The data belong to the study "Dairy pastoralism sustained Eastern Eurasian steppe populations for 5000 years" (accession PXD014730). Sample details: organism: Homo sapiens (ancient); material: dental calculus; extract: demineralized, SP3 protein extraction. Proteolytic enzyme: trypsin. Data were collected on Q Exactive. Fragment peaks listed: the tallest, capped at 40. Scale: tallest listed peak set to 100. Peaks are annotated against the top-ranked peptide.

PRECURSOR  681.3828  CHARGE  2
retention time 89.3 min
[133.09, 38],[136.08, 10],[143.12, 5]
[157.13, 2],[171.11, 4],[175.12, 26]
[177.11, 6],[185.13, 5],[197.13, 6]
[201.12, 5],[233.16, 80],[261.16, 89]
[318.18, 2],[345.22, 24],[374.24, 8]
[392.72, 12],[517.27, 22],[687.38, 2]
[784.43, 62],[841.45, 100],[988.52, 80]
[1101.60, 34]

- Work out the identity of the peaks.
  y1 +R (175.12), y3 +VA (345.22), y5 +GD (517.27), y7 +GI (687.38), y8 +P (784.43), y8 2+ (392.72), y9 +G (841.45), y10 +F (988.52), y11 +L (1101.60), b2 +FL (261.16), b3 +L (374.24), a2 (233.16), internal-GI-CO (143.12), internal-GI (171.11), internal-LFG (318.18)

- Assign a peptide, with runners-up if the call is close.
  {"FLLFGPGIGDVAR": 0.99}

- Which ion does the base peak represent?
  The ion y9 gives the peak at m/z 841.45; it corresponds to the last 9 residues (GPGIGDVAR), charge 1+.